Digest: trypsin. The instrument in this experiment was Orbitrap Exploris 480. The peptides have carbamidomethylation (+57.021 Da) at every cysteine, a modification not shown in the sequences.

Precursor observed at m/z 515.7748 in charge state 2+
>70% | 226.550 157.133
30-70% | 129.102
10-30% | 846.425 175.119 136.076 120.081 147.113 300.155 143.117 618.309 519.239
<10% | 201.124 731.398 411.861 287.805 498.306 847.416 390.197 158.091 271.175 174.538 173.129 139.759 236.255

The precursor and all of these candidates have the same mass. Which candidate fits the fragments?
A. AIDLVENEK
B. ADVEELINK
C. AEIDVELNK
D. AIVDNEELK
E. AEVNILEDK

The answer is A, AIDLVENEK.

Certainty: 99%
Peak identities: 129.102 y1-H2O; 147.113 y1; 157.133 a2; 300.155 b3; 390.197 y3; 519.239 y4; 618.309 y5; 731.398 y6; 846.425 y7